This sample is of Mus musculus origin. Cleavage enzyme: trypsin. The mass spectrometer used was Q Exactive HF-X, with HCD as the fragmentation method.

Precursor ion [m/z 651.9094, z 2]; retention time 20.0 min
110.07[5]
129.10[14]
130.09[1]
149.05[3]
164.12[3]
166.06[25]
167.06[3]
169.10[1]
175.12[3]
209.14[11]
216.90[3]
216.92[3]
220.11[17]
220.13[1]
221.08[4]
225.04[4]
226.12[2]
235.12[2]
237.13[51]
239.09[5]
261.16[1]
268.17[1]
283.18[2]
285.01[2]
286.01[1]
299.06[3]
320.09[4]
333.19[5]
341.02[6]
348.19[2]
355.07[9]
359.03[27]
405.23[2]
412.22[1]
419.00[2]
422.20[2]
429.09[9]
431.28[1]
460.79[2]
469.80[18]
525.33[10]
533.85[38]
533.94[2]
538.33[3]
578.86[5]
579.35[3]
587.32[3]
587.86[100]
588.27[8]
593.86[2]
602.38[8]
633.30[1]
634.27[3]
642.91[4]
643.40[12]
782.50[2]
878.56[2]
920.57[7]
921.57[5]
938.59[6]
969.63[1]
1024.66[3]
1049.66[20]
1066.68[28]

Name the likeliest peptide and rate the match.
* VHPAVVIRQRK (almost certain, 99%)

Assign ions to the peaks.
imm(H) at 110.07, y(1)-H2O at 129.10, y(1)-NH3 at 130.09, a(2) at 209.14, b(2) at 237.13, int PAV at 268.17, b(4) at 405.23, y(3) at 431.28, y(9)-NH3^2+ at 525.33, y(9)^2+ at 533.85, b(10)^2+ at 578.86, y(10)-NH3^2+ at 593.86, y(10)^2+ at 602.38, prec-H2O^2+ at 642.91, prec-NH3^2+ at 643.40, y(6)-NH3 at 782.50, y(8) at 969.63, y(9)-NH3 at 1049.66, y(9) at 1066.68